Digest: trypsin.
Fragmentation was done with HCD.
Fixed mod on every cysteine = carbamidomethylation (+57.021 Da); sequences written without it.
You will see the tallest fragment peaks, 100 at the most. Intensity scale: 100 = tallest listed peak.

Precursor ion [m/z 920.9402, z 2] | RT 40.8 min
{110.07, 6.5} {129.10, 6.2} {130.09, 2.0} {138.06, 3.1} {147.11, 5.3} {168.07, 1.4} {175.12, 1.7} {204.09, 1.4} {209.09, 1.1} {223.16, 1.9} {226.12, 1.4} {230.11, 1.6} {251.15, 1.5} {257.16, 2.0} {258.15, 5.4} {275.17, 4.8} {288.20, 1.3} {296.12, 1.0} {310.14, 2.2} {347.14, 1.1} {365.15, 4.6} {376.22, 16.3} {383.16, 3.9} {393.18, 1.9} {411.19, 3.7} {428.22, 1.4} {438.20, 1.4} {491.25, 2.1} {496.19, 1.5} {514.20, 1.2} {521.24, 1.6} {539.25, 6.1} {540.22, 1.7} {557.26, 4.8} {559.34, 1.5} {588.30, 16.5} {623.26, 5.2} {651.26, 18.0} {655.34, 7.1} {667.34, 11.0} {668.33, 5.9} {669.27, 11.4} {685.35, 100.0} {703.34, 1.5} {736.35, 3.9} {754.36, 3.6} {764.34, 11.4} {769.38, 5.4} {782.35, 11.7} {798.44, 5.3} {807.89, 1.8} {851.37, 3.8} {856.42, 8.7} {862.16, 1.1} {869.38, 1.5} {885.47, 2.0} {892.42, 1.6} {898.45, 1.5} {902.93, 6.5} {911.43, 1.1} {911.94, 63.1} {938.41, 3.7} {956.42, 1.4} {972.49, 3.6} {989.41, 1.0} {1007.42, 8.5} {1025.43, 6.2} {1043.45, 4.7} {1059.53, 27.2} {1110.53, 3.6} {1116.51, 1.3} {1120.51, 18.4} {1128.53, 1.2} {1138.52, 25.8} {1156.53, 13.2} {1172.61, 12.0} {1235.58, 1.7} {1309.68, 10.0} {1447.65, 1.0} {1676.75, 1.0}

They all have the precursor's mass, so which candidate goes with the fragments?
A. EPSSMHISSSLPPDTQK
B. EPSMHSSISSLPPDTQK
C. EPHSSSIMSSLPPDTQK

A, that is, EPSSMHISSSLPPDTQK. Matched b and y ions stand at 21 for A, 17 for B and 15 for C.

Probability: 99%
Explained peaks:
ion	m/z
y1	147.11
y2	275.17
y3	376.22
y4	491.25
y5	588.30
y6	685.35
y7	798.44
y8	885.47
y9	972.49
y10	1059.53
y11	1172.61
y12	1309.68
y12^2	655.34
y15^2	807.89
y16^2	856.42
b6	669.27
b7	782.35
b8	869.38
b9	956.42
b10	1043.45
b11	1156.53
y1-H2O	129.10
y1-NH3	130.09
y2-H2O	257.16
y2-NH3	258.15
y6-H2O	667.34
y6-NH3	668.33
b2-H2O	209.09
b3-H2O	296.12
b4-H2O	383.16
b5-H2O	514.20
b6-H2O	651.26
b7-H2O	764.34
b8-H2O	851.37
b9-H2O	938.41
b10-H2O	1025.43
b11-H2O	1138.52
b12-H2O	1235.58
b14-H2O	1447.65
b16-H2O	1676.75
a7	754.36
a11	1128.53
precursor-H2O^2	911.94
int HI-CO	223.16
int TQ	230.11
int HI	251.15
int PPD	310.14
int PPDT	411.19
int PPDTQ	539.25
int PSSMH	540.22
Imm-H	110.07